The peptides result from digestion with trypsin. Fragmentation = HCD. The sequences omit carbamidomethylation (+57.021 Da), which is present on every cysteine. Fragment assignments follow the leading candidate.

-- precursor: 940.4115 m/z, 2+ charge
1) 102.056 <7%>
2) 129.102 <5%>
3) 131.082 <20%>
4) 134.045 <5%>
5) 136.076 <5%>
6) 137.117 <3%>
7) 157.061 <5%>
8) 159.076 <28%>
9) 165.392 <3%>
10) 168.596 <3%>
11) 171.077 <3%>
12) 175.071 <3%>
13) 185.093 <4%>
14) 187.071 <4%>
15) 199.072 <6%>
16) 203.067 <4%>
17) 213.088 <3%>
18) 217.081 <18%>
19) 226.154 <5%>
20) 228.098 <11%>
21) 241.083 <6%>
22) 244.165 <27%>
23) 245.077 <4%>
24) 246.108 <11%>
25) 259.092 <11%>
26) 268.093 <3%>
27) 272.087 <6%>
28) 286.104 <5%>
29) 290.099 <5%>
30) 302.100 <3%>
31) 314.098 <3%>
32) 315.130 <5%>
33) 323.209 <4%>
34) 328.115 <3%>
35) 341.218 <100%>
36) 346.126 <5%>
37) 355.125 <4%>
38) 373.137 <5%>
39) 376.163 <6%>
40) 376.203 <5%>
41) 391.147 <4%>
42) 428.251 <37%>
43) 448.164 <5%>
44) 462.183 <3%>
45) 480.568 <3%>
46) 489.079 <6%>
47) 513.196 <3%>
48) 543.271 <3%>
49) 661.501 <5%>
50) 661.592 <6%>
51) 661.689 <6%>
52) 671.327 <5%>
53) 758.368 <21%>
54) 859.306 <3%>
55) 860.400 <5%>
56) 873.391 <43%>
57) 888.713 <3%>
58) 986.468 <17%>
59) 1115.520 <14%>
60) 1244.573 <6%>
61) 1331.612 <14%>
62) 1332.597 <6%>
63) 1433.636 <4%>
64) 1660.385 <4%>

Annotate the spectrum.
  244.165 y2 +PK
  341.218 y3 +P
  428.251 y4 +S
  543.271 y5 +D
  671.327 y6 +Q
  758.368 y7 +S
  873.391 y8 +N[+0.9840]
  986.468 y9 +L
  1115.520 y10 +E
  1244.573 y11 +E
  1331.612 y12 +S
  159.076 b2 +SA
  246.108 b3 +S
  448.164 b5 +SD
  129.102 y1-H2O
  226.154 y2-H2O
  323.209 y3-H2O
  228.098 b3-H2O
  315.130 b4-H2O
  131.082 a2
  157.061 internal SS-H2O
  175.071 internal SS
  185.093 internal SP
  199.072 internal DT-H2O
  203.067 internal SD
  217.081 internal DT
  241.083 internal EE-H2O
  259.092 internal EE
  272.087 internal SSD-H2O
  290.099 internal SSD
  328.115 internal SEE-H2O
  346.126 internal SEE
  391.147 internal SSDT
  102.056 immonium E

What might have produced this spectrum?
SASSDTSEELN[+0.9840]SQDSPPK
Reliability: 99%

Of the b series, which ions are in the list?
b2, b3 and b5.

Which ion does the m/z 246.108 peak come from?
Peak m/z 246.108 -> b3: the first 3 residues (SAS), charge 1+.